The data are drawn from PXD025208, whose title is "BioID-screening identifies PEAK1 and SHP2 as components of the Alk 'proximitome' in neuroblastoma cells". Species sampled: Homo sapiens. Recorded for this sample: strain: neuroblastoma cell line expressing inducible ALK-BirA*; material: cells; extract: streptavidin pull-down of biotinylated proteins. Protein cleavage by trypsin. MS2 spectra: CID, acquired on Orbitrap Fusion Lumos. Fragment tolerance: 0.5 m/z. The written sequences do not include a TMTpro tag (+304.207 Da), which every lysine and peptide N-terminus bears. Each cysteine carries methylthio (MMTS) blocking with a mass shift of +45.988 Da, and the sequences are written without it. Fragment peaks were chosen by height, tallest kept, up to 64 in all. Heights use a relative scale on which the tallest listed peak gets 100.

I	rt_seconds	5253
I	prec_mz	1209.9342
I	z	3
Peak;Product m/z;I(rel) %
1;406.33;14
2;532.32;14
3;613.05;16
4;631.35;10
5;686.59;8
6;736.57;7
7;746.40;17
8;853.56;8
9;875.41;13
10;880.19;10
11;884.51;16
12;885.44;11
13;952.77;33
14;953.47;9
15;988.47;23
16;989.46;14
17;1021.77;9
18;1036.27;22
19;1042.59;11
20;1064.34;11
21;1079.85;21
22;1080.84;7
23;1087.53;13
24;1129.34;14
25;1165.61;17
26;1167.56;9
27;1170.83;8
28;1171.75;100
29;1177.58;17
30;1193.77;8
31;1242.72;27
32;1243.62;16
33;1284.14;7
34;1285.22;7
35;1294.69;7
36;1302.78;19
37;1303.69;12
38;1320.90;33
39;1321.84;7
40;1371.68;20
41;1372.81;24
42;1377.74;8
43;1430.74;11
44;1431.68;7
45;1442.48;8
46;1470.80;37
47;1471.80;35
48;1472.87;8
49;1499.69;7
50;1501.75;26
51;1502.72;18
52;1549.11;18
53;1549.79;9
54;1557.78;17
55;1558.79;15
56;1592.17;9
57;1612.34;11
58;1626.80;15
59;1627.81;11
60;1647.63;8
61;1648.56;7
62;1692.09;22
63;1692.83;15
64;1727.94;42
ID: TPQGPVSATVEVSS[+79.9663]PTGFAQSQVLEDVSQAAR
How sure: 0.85
Other candidates: TPQGPVSATVEVSSPT[+79.9663]GFAQSQVLEDVSQAAR, 0.05
The site of the modification is ambiguous.
Mods: phosphorylation on S14
Elemental formula: C146[13C]7H249N40[15N]2O57P
Calculated mass: 3626.7790 Da
From protein: Synemin (SYNM, O15061)
Location: 1094-1125
Species: Homo sapiens
Order taken from the database: P2-V6, S7-A8, T9-V10, V12-S13, P15-T16, G17-F18, S21-Q22, D26-V27, Q29-A30, A31-R32
Annotation (first sequence): b1 = 406.33 | y5 = 532.32 | y6 or b3 = 631.35 | b11++ = 686.59 | y7 = 746.40 | y16++ = 853.56 | y8 = 875.41 | b6 = 884.51 | b6 isotope = 885.44 | y18++ = 952.77 | y9 = 988.47 | y9 isotope = 989.46 | y19++ = 1036.27 | b8 = 1042.59 | b18++ = 1064.34 | y20++ or y21-H3PO4++ = 1079.85 | y10 = 1087.53 | y21++ = 1129.34 | precursor-H3PO4+++ = 1177.58 | y22++ = 1193.77 | b10 = 1242.72 | b10 isotope = 1243.62 | y12 = 1302.78 | y12 isotope = 1303.69 | b23++ = 1320.90 | b11 = 1371.68 | y26++ = 1372.81 | y13 = 1430.74 | y13 isotope = 1431.68 | b12 or y28++ = 1470.80 | y14 = 1501.75 | y14 isotope = 1502.72 | b27++ = 1549.11 | b13 = 1557.78 | b13 isotope = 1558.79 | b28++ = 1592.17 | b14-H3PO4 = 1626.80 | b14-H3PO4 isotope = 1627.81 | b30++ = 1692.09